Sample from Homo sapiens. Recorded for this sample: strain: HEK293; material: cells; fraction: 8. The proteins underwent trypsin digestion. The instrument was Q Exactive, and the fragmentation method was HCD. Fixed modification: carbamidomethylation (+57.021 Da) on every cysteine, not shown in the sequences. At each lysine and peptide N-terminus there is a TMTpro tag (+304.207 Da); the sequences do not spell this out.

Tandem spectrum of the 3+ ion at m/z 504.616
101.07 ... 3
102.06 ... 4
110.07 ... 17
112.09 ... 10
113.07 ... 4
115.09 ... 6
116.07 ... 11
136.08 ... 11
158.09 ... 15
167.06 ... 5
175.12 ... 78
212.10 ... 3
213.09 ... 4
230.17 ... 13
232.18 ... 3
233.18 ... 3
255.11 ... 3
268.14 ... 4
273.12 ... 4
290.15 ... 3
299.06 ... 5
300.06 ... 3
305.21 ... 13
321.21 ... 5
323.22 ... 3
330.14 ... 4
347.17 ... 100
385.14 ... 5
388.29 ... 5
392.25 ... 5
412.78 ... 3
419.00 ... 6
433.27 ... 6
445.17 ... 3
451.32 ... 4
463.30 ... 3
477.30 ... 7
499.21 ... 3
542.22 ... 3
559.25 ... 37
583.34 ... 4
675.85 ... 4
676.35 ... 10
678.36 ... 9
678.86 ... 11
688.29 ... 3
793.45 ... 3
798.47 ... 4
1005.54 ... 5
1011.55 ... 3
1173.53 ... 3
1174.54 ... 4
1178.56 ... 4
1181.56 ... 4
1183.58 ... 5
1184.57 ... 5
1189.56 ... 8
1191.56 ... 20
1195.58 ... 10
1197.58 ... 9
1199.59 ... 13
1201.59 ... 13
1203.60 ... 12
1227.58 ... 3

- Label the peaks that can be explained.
  y(1) = 175.12 | y(2) = 290.15 | y(3) = 347.17 | y(5) = 559.25 | y(6) = 688.29 | b(1) = 392.25 | b(2)(2+) = 412.78 | b(3)(2+) = 477.30 | b(5)(2+) = 583.34 | y(1)-NH3 = 158.09 | y(2)-NH3 = 273.12 | y(3)-NH3 = 330.14 | y(4)-NH3 = 445.17 | y(5)-NH3 = 542.22 | PD internal = 213.09 | PDGD internal = 385.14 | E immonium = 102.06 | R-NH3 immonium = 112.09 | tag ion = 305.21

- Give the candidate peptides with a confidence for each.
  SKEPDGDR, probability 0.99

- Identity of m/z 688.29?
  The peak at m/z 688.29 is assigned to y(6), which represents the last 6 residues (EPDGDR), charge 1+.

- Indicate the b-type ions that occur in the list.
  b1, b2, b3 and b5.